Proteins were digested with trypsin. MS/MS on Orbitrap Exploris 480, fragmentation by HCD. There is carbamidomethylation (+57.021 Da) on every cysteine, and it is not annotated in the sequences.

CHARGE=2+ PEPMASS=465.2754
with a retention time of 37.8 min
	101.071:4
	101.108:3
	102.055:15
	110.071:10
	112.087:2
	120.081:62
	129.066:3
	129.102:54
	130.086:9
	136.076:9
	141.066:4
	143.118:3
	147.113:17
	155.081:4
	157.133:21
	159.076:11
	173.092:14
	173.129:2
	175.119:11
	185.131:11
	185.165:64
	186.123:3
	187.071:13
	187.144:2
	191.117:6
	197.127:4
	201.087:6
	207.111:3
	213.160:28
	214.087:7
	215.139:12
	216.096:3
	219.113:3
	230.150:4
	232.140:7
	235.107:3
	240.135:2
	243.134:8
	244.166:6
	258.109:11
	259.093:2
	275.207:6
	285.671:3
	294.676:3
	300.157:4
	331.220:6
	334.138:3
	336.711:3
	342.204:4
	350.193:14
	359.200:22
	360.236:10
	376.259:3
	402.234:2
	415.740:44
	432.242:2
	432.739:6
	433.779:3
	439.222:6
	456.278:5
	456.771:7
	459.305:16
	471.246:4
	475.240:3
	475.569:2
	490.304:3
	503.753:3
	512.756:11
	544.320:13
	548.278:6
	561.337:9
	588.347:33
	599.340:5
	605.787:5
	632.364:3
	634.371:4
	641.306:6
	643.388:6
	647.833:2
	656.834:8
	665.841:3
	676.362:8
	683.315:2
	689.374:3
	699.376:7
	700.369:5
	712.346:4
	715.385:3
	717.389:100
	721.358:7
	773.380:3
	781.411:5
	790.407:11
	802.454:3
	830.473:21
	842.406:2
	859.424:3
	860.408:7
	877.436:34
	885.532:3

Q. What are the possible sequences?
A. VLEEVKGR [firm]

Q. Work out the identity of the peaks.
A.
y(1): 175.119
y(2): 232.140
y(3): 360.236
y(4): 459.305
y(5): 588.347
y(5)^2: 294.676
y(6): 717.389
y(6)^2: 359.200
y(7): 830.473
y(7)^2: 415.740
b(2): 213.160
b(3): 342.204
b(4): 471.246
y(5)-H2O^2: 285.671
y(6)-H2O: 699.376
y(6)-NH3: 700.369
y(6)-H2O^2: 350.193
a(2): 185.165
internal KG: 186.123
internal LE-CO: 215.139
internal LE: 243.134
internal EE: 259.093
imm K: 101.108
imm E: 102.055
imm R-NH3: 112.087

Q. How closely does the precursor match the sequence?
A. By calculation the m/z is 465.2744, which means an error of +2.2 ppm.

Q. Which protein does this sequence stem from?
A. Elongation factor G (fusA, Q8A474, Bacteroides thetaiotaomicron), residues 694 to 701 (other genes whose proteins hold it: 3).

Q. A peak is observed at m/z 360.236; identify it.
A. That peak, m/z 360.236, is y(3): the last 3 residues (KGR), charge 1+.